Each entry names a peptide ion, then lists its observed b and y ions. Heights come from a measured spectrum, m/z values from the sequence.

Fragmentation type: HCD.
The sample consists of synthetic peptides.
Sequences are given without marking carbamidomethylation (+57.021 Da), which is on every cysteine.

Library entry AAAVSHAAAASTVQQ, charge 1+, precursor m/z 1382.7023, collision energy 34
Peak: 214.119 / 9 = b3
Peak: 275.135 / 4 = y2
Peak: 313.187 / 5 = b4
Peak: 400.219 / 6 = b5
Peak: 537.278 / 56 = b6
Peak: 608.315 / 100 = b7
Peak: 679.352 / 89 = b8
Peak: 750.389 / 72 = b9
Peak: 821.426 / 52 = b10
Peak: 908.458 / 15 = b11
Peak: 983.490 / 7 = y10
Peak: 1009.506 / 7 = b12
Peak: 1070.522 / 4 = y11
Peak: 1108.575 / 9 = b13
Peak: 1236.633 / 6 = b14

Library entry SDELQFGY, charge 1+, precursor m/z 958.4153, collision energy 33
Peak: 182.081 / 7 = y1
Peak: 203.066 / 40 = b2
Peak: 239.103 / 11 = y2
Peak: 332.109 / 100 = b3
Peak: 386.171 / 4 = y3
Peak: 445.193 / 34 = b4
Peak: 573.251 / 8 = b5
Peak: 720.320 / 4 = b6

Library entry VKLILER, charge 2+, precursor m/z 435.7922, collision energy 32
Peak: 175.119 / 18 = y1
Peak: 228.171 / 9 = b2
Peak: 304.162 / 2 = y2
Peak: 341.255 / 5 = b3
Peak: 386.258 / 13 = y6++
Peak: 417.246 / 13 = y3
Peak: 530.330 / 35 = y4
Peak: 643.414 / 100 = y5
Peak: 771.509 / 8 = y6

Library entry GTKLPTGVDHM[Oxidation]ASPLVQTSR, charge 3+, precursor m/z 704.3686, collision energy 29
Peak: 159.076 / 2 = b2
Peak: 175.119 / 2 = y1
Peak: 287.171 / 12 = b3
Peak: 363.199 / 2 = y3
Peak: 400.255 / 46 = b4
Peak: 400.735 / 2 = y7++
Peak: 491.257 / 5 = y4
Peak: 503.769 / 2 = b10++
Peak: 577.287 / 3 = b11++
Peak: 590.326 / 5 = y5
Peak: 612.806 / 3 = b12++
Peak: 621.817 / 7 = y11++
Peak: 656.322 / 5 = b13++
Peak: 679.330 / 3 = y12++
Peak: 703.410 / 2 = y6
Peak: 704.848 / 13 = b14++
Peak: 728.864 / 1 = y13++
Peak: 757.375 / 6 = y14++
Peak: 800.462 / 21 = y7
Peak: 807.899 / 6 = y15++
Peak: 856.425 / 100 = y16++
Peak: 869.473 / 2 = b9
Peak: 887.495 / 10 = y8
Peak: 912.967 / 19 = y17++
Peak: 958.532 / 11 = y9
Peak: 977.015 / 2 = y18++
Peak: 1006.532 / 1 = b10
Peak: 1105.567 / 4 = y10
Peak: 1242.626 / 3 = y11

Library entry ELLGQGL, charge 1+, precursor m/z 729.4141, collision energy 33
Peak: 132.102 / 19 = y1
Peak: 189.123 / 12 = y2
Peak: 243.134 / 100 = b2
Peak: 317.182 / 28 = y3
Peak: 374.203 / 20 = y4
Peak: 413.239 / 13 = b4
Peak: 487.287 / 26 = y5
Peak: 541.298 / 10 = b5
Peak: 598.320 / 7 = b6

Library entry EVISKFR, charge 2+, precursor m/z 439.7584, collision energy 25
Peak: 175.119 / 6 = y1
Peak: 229.118 / 38 = b2
Peak: 269.161 / 13 = y4++
Peak: 322.187 / 16 = y2
Peak: 325.703 / 61 = y5++
Peak: 342.202 / 4 = b3
Peak: 375.237 / 18 = y6++
Peak: 429.234 / 1 = b4
Peak: 450.282 / 19 = y3
Peak: 537.314 / 100 = y4
Peak: 650.398 / 98 = y5
Peak: 704.398 / 1 = b6
Peak: 749.467 / 2 = y6

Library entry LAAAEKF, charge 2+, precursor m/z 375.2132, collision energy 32
Peak: 166.086 / 42 = y1
Peak: 185.128 / 66 = b2
Peak: 256.166 / 13 = b3
Peak: 294.181 / 100 = y2
Peak: 423.224 / 24 = y3
Peak: 494.261 / 26 = y4
Peak: 565.298 / 62 = y5